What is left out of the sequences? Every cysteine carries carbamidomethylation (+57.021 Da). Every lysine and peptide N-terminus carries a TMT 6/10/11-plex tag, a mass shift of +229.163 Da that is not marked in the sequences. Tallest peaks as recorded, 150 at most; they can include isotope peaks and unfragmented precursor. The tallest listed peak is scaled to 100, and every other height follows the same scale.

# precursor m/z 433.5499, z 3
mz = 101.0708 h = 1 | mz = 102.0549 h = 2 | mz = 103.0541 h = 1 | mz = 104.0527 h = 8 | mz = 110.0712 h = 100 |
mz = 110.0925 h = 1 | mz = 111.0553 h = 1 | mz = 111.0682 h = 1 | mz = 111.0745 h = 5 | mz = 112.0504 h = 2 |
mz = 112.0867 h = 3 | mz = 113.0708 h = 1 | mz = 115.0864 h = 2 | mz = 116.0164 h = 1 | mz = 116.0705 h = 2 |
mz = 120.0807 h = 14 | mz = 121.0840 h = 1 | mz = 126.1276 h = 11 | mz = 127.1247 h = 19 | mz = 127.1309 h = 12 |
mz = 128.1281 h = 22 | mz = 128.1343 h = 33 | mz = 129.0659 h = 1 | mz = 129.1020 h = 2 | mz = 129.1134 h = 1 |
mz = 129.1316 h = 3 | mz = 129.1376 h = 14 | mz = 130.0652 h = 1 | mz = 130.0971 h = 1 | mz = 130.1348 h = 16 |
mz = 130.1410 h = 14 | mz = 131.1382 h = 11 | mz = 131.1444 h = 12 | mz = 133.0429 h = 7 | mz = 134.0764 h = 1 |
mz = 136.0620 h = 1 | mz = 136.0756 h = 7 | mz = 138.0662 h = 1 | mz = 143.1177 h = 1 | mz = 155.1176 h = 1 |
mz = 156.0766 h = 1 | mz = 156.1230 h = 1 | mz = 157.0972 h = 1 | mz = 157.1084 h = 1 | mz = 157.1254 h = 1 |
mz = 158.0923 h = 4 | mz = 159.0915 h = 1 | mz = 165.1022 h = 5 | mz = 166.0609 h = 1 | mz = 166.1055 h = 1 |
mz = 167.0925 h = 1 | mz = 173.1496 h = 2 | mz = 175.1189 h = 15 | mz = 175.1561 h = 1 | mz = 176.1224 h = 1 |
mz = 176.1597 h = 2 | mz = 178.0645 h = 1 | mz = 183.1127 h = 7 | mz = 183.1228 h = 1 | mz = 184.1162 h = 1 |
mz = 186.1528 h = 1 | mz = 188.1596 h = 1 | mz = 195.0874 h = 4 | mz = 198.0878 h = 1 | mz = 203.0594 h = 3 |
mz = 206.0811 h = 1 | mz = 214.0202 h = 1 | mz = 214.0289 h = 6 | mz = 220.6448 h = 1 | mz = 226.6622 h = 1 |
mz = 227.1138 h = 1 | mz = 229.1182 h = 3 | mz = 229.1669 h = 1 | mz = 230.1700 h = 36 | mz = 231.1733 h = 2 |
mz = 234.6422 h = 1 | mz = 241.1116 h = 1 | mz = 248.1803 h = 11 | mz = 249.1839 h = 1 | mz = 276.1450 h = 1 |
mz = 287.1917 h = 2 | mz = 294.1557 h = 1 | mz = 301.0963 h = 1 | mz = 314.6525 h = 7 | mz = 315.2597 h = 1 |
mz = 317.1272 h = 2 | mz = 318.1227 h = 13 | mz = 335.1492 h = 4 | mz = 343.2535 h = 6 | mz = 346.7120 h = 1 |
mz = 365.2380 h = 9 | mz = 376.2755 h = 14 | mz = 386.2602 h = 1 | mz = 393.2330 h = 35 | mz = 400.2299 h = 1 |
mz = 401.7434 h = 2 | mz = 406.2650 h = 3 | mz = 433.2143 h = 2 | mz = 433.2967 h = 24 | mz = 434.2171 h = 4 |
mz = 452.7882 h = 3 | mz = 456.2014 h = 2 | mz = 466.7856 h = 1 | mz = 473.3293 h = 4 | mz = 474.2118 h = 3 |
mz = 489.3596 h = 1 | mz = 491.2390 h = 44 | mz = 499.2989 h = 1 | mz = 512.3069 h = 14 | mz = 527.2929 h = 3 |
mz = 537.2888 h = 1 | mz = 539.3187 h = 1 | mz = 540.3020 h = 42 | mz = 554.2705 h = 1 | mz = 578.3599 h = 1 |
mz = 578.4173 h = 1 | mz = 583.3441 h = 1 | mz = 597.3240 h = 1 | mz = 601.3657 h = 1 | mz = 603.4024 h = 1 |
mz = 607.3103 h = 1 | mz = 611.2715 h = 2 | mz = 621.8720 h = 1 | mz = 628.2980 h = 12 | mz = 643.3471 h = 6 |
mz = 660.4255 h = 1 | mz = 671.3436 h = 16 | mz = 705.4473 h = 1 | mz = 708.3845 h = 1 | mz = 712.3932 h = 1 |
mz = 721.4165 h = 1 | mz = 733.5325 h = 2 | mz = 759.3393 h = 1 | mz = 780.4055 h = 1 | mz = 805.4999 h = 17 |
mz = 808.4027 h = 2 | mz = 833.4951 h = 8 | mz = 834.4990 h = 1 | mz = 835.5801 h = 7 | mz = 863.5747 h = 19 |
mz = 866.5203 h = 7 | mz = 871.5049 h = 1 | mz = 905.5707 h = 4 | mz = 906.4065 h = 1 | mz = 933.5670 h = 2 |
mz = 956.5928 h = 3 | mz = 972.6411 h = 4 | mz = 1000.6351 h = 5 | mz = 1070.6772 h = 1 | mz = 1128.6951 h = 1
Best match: YFMHGVCR (high, 99%)
Mods: only the fixed ones
Elemental formula: C55[13C]4H88N15[15N]O13S2
Theoretical neutral mass: 1297.6263 Da
Precursor mass error: +1.2 ppm
Intensity explained: 70%
Bonds covered: 6 of 7
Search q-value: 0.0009
From protein: E3 ubiquitin-protein ligase makorin-2 (MKRN2, Q9H000)
Position in protein: 10-17
Organism: Homo sapiens
Peak assignments: 110.0712: Imm-H, 491.2390: y4, 540.3020: b2, 230.1700: intact tag, 393.2330: b1, 128.1343: reporter ion, 128.1281: reporter ion, 127.1247: reporter ion, 130.1348: reporter ion, 671.3436: b3, 175.1189: y1, 120.0807: Imm-F, 130.1410: reporter ion, 129.1376: reporter ion, 512.3069: a2, 318.1227: y2-17, 131.1444: reporter ion, 628.2980: y5, 127.1309: reporter ion, 131.1382: reporter ion, 126.1276: reporter ion, 365.2380: a1, 104.0527: Imm-M, 133.0429: Imm-C(cam), 314.6525: y5^2, 136.0756: Imm-Y, 643.3471: a3, 195.0874: internal HG, 335.1492: y2, 158.0923: y1-17, 129.1316: reporter ion, 474.2118: y4-17, 112.0867: Imm-R-17, 231.1733: intact tag iso1, 129.1020: internal GV-28, 317.1272: internal GVC, 808.4027: b4, 611.2715: y5-17, 294.1557: internal HGV, 157.0972: internal GV, 176.1224: y1 iso1, 780.4055: a4, 759.3393: y6, 121.0840: Imm-F iso1, 167.0925: internal HG-28, 157.1084: y1-18, 129.1134: Imm-R, 906.4065: y7

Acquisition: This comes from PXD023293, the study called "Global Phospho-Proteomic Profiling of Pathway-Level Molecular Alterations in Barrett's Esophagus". The sample derives from Homo sapiens. Experimental condition: material: esophageal biopsy; multiplexed: Barrett's esophagus, paired adjacent normal and non-Barrett's control biopsies. Protein cleavage by trypsin. Instrument for these spectra: Q Exactive HF-X. Note that fragments of known charge are reported as if singly charged.